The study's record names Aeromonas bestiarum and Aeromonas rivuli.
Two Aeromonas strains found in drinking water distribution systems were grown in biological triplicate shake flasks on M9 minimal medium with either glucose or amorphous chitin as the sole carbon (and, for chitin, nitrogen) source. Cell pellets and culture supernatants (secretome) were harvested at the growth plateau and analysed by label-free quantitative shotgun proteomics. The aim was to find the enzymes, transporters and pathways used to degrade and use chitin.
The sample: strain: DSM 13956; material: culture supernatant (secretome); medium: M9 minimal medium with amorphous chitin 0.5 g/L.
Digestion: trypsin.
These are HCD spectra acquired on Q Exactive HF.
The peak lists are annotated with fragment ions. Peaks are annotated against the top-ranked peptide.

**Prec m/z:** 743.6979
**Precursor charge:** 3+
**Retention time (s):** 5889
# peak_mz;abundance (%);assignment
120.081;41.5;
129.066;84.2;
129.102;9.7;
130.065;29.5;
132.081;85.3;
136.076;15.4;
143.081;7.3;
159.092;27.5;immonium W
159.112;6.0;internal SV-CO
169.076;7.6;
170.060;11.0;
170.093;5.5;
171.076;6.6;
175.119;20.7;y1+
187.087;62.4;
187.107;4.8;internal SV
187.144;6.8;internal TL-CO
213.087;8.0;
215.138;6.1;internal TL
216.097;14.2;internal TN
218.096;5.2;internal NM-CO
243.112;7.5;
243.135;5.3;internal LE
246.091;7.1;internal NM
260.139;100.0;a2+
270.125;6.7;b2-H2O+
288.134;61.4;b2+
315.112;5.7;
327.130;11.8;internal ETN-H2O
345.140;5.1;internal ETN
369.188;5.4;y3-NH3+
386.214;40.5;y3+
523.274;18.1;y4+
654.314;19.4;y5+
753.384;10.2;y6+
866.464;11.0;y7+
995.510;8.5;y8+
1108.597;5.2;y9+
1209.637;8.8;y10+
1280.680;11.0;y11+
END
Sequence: TWETNMSVATLELVMHPNR
Est. probability: 0.99
Monoisotopic mass: 2228.0718 Da | Precursor mass error: +0.0 ppm | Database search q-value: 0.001 | Order not fixed by the main ion series: T1-W2, E3-V8, P17-N18